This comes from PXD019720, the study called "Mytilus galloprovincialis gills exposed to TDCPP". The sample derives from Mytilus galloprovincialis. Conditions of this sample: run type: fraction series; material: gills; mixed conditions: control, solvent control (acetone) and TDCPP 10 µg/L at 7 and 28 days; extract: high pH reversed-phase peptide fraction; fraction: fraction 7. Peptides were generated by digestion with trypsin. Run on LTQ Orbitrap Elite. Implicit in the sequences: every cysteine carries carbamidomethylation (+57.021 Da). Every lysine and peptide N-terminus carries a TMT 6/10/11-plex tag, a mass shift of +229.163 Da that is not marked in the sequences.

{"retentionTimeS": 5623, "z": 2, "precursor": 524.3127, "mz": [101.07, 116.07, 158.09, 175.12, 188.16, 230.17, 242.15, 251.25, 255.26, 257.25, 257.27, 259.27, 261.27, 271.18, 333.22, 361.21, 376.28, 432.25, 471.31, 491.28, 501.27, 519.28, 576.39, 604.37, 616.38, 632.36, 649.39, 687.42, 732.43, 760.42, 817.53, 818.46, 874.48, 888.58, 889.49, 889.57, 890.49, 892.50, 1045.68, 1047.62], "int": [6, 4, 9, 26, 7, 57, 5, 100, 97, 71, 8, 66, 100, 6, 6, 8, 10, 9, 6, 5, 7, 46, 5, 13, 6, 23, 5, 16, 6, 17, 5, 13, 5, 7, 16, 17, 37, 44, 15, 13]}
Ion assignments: whole tag = 230.17, b3 = 519.28, y1 = 175.12, b4 = 632.36, b5 = 760.42, y6 = 687.42, a4 = 604.37, prec = 1047.62, y1-NH3 = 158.09, b2 = 432.25, b1 = 361.21, b3-H2O = 501.27, a5 = 732.43, a1 = 333.22, y5 = 616.38, imm Q = 101.07, y2-NH3 = 271.18, a3 = 491.28
Matches:
1. MASIQLR - 0.99
Mods: only the fixed ones
Elemental formula: C42[13C]4H83N12[15N]O12S
Monoisotopic mass: 1046.6109 Da
Bond coverage: 6 of 6
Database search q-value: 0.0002
Taxon: Mytilus galloprovincialis